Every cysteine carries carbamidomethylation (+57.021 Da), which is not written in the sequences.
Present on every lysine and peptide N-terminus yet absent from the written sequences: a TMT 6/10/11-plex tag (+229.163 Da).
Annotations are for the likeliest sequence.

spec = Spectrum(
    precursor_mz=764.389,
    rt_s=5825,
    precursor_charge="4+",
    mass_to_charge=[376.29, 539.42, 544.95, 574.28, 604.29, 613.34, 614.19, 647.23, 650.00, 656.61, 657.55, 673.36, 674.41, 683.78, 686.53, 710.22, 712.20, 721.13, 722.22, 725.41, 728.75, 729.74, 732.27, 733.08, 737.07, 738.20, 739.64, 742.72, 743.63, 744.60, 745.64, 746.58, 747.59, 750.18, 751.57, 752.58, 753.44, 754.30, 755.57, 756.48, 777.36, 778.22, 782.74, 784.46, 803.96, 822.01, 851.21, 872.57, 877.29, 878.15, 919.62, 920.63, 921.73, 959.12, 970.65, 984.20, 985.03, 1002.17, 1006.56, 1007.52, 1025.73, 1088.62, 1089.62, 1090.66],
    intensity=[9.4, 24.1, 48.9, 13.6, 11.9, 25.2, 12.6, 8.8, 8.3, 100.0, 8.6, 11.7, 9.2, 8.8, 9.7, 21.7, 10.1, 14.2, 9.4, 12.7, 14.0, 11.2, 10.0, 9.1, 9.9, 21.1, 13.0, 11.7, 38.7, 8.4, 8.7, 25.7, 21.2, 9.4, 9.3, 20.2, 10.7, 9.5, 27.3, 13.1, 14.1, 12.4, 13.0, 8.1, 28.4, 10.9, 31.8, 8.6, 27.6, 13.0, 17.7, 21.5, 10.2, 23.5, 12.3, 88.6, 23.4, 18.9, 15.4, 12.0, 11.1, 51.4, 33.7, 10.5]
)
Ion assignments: 574.28 -> y5, 673.36 -> y6, 1088.62 -> y11, 544.95 -> y11 2+, 751.57 -> y14 2+, 1006.56 -> b7, 851.21 -> b13 2+, 919.62 -> b14 2+, 984.20 -> b15 2+, 656.61 -> b15 3+, 1007.52 -> b7 iso1
Suggested sequence: VDFGQTEPHTVLFHEPGSSSVWVGGR
Certainty: 0.90
Competing matches: none in contention
PTMs: only the fixed ones
Intensity explained: 33%
Cleavages seen: 7 of 25
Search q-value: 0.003
From protein: Semaphorin-7A (SEMA7A, O75326)
Protein positions: 67-92
Observed mass: 3053.527 Da
Residues whose order the peaks leave open: V1-E7, P8-L12, P16-S20, W22-R26

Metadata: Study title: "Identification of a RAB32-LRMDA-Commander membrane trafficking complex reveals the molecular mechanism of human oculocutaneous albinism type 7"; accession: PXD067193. Organism: Homo sapiens. Sample conditions: material: GFP-trap pulldown from cultured cells; treatment: GFP-trap pull-down; method: TMT 10plex, high-pH fractionated, SPS-MS3, Proteome Discoverer result file. Digestion was done with trypsin. Which fragmentation method? CID. Low-resolution MS/MS; allow 0.5 m/z on fragment masses.